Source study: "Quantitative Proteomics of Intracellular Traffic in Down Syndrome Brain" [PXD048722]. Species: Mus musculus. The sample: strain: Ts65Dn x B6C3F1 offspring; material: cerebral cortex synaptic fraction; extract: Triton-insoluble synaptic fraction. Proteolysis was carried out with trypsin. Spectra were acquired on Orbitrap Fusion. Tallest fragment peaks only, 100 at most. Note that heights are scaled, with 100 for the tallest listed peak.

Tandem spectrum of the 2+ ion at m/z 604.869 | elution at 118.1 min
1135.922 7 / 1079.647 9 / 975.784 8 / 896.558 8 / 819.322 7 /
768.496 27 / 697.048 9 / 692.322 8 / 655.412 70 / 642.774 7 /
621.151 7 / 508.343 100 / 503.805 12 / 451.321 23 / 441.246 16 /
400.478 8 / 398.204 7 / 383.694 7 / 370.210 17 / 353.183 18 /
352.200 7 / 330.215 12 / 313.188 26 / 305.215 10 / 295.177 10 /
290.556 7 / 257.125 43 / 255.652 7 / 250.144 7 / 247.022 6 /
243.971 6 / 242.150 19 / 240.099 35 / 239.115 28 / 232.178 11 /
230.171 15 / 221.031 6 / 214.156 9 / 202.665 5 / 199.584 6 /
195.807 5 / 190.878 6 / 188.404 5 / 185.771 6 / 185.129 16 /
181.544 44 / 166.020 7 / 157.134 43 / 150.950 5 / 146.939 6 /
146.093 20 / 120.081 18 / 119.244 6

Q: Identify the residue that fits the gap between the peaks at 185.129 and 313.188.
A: With a residue mass of 128.059, glutamine (Q) matches the gap of 128.059.

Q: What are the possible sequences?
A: AIQQLFGK[TMTpro]
Estimated confidence: 0.99

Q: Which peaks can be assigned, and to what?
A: 120.08 (immonium F) | 157.13 (a2) | 185.13 (b2) | 214.16 (internal IQ-CO) | 242.15 (internal IQ) | 257.13 (internal QQ) | 295.18 (b3-H2O) | 305.22 (tag ion) | 313.19 (b3) | 370.21 (internal IQQ) | 441.25 (b4) | 451.32 (y1) | 508.34 (y2) | 655.41 (y3) | 768.50 (y4) | 896.56 (y5)

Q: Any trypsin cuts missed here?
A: No.

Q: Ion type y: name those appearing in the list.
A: y1, y2, y3, y4 and y5.

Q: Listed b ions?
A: b2, b3 and b4.

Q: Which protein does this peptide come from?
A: Vacuolar protein sorting-associated protein 53 homolog (Vps53, Q8CCB4), residues 103 to 110.